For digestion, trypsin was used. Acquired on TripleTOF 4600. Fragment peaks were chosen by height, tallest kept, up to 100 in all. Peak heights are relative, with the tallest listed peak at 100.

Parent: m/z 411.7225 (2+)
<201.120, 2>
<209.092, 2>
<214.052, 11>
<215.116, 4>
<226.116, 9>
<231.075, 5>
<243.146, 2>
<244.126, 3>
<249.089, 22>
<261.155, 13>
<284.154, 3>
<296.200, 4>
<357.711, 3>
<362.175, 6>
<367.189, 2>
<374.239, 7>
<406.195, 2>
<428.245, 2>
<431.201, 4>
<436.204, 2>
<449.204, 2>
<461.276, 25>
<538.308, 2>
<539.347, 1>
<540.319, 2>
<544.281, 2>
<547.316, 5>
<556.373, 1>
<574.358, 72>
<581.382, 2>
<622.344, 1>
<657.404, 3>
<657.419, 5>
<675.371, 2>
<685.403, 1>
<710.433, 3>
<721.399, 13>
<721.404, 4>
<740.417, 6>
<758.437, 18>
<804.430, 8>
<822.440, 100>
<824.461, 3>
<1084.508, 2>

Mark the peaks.
243.146 y2-H2O, 244.126 y2-NH3, 249.089 b2, 261.155 y2, 362.175 b3, 374.239 y3, 431.201 b4-H2O, 449.204 b4, 461.276 y4, 544.281 b5-H2O, 574.358 y5, 721.399 y6, 822.440 precursor

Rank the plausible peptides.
{"TM[Oxidation]LSLNK": "confident, 99%"}

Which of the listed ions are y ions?
y2, y3, y4, y5 and y6.